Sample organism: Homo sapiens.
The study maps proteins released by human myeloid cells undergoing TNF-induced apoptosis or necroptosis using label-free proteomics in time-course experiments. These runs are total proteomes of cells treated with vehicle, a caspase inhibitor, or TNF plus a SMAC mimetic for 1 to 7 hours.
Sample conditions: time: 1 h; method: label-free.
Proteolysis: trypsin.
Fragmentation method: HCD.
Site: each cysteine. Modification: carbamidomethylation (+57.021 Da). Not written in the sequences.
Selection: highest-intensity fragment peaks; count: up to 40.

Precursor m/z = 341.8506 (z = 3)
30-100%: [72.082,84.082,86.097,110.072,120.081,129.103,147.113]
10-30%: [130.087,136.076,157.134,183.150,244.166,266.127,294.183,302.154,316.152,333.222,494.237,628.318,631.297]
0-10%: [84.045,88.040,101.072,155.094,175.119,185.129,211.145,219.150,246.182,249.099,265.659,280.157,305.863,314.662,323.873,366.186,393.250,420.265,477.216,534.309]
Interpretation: HQLDHVFK
Certainty: high, 99%
Mods: none
Bond coverage: 5 of 7
Protein match: Clustered mitochondria protein homolog (CLUH, O75153)
Protein positions: 803-810
Measured neutral mass: 1022.530 Da
Interpreted peaks:
mz,ion
72.082,immonium V
84.045,immonium Q-17
84.082,immonium K-17
86.097,immonium L/I
88.040,immonium D
101.072,immonium Q
110.072,immonium H
120.081,immonium F
129.103,y1-18
130.087,y1-17
147.113,y1
249.099,b2-17
265.659,y4^2
266.127,b2
294.183,y2
314.662,y5-17^2
316.152,b5^2
393.250,y3
477.216,b4-17
494.237,b4
628.318,y5-17
631.297,b5